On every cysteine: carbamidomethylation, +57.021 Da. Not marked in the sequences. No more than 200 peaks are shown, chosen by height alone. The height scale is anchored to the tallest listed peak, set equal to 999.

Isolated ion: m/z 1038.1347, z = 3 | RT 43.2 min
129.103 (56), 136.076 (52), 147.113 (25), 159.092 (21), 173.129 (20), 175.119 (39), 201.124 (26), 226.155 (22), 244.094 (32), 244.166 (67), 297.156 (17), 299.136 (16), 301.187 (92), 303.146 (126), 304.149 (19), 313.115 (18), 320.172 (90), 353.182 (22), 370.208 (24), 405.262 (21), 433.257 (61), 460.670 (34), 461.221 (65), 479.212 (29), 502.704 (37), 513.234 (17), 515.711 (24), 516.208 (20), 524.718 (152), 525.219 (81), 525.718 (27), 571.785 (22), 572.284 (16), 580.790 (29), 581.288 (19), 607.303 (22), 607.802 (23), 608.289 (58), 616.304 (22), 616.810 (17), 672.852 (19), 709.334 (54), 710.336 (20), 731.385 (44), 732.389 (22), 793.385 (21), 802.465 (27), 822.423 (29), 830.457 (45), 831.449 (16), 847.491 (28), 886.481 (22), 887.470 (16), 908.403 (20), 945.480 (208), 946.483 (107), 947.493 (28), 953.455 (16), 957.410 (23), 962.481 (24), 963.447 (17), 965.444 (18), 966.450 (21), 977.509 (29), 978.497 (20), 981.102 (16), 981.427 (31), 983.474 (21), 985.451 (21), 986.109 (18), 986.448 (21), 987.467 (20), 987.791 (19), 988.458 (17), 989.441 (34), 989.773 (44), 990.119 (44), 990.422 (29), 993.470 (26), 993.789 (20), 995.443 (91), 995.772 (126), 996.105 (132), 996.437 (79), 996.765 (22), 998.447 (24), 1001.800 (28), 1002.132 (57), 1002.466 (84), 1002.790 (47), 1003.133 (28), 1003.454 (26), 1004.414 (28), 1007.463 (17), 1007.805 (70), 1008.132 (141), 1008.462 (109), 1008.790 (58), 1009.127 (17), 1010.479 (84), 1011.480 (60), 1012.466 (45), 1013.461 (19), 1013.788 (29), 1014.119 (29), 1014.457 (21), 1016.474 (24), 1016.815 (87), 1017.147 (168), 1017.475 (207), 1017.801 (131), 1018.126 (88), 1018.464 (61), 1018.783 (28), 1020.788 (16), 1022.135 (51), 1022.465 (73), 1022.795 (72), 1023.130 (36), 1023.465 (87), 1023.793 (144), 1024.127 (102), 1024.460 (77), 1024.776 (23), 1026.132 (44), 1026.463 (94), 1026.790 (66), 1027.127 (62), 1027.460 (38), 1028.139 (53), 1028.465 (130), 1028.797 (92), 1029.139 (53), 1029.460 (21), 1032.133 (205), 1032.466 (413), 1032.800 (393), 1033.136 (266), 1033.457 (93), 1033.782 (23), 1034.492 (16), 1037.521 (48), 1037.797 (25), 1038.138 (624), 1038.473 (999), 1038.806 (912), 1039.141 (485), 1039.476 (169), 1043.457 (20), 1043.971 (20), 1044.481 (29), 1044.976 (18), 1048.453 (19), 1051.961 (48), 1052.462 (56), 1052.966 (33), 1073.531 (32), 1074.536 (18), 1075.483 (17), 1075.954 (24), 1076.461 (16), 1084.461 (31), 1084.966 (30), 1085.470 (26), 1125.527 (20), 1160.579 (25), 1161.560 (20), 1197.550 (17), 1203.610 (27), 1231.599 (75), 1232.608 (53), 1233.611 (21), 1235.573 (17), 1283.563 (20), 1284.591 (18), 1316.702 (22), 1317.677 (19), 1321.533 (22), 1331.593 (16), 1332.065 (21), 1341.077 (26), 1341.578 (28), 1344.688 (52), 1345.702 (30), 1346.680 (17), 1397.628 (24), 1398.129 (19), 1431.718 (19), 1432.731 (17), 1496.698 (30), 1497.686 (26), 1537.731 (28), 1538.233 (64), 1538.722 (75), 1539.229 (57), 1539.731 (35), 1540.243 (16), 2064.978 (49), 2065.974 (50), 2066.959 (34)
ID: YRLPSNVDQSALSCSLSADGMLTFCGPK + a calcium ion in place of two protons (+37.947 Da) (site open) [strong, 90%]
From protein: Alpha-crystallin A chain (CRYAA, P02489)
Fragment matches:
mz,ion
129.103,y1-H2O
136.076,imm(Y)
147.113,y1
173.129,int LS-CO
201.124,int LS
226.155,y2-H2O
244.094,int DQ
244.166,y2
299.136,int PSN
301.187,y3
303.146,b2-NH3
304.149,b2-NH3 iso1
320.172,b2
405.262,a3
433.257,b3
461.221,y4
513.234,int PSNVD
571.785,b10-H2O++
572.284,b10-H2O++ iso1
580.790,b10++
581.288,b10++ iso1
607.303,b11-H2O++
607.802,b11-NH3++
608.289,y5
616.304,b11++
616.810,b11++ iso1
672.852,b12++
709.334,y6
710.336,y6 iso1
731.385,b6
732.389,b6 iso1
822.423,y7
830.457,b7
945.480,b8
946.483,b8 iso1
947.493,b8 iso2
953.455,y8
1010.479,y9
1011.480,y9 iso1
1032.133,precursor-H2O+++
1032.466,precursor-H2O+++ iso1
1032.800,precursor-H2O+++ iso2
1033.136,precursor-H2O+++ iso3
1038.138,precursor+++
1038.473,precursor+++ iso1
1038.806,precursor+++ iso2
1039.141,precursor+++ iso3
1043.457,b19-NH3++
1051.961,b19++
1052.462,b19++ iso1
1052.966,b19++ iso2
1073.531,b9
1074.536,b9 iso1
1075.954,y20-NH3++
1076.461,y20-NH3++ iso1
1084.461,y20++
1084.966,y20++ iso1
1085.470,y20++ iso2
1160.579,b10
1203.610,a11
1231.599,b11
1232.608,b11 iso1
1233.611,b11 iso2
1316.702,a12
1321.533,y12
1332.065,y25-NH3++
1344.688,b12
1345.702,b12 iso1
1431.718,b13
1432.731,b13 iso1

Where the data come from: Sample from Homo sapiens. Conditions of this sample: material: lens fiber cells; extract: urea-soluble fraction. Proteins were cut into peptides with trypsin. Note that the data were acquired on Q Exactive with HCD fragmentation.